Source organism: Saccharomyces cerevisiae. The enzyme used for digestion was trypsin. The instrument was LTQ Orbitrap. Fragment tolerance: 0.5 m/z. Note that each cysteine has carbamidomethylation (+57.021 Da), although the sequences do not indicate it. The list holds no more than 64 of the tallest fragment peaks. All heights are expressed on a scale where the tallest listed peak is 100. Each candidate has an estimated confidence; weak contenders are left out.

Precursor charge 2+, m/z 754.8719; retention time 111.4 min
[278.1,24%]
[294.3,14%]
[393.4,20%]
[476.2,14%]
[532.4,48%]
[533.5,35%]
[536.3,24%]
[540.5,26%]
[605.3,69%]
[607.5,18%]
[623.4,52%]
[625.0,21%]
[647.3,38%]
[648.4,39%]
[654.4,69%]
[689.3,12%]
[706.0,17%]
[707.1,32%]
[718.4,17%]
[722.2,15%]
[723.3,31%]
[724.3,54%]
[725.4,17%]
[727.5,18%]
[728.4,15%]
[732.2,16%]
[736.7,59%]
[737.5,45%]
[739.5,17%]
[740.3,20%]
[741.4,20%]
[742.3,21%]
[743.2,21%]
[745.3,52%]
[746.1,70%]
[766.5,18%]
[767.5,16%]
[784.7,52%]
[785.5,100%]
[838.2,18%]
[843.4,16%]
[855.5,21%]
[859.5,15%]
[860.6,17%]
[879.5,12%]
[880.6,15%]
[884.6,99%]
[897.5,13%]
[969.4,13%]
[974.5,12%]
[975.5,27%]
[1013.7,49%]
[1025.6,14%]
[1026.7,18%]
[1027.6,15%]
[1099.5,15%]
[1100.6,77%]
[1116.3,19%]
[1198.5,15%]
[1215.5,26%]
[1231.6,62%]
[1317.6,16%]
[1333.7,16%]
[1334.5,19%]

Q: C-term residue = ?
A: Arginine (R).

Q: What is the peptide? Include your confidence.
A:
1. YNMSEVMNFVLR[Label:13C(6)] (firm, 99%)

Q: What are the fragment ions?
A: 278.1 (b2), 294.3 (y2), 393.4 (y3), 540.5 (y4), 654.4 (y5), 724.3 (b6), 725.4 (b6 M+1), 746.1 (p-H2O++), 785.5 (y6), 838.2 (b7-NH3), 855.5 (b7), 884.6 (y7), 969.4 (b8), 1013.7 (y8), 1099.5 (b9-NH3), 1100.6 (y9), 1116.3 (b9), 1198.5 (b10-NH3), 1215.5 (b10), 1231.6 (y10)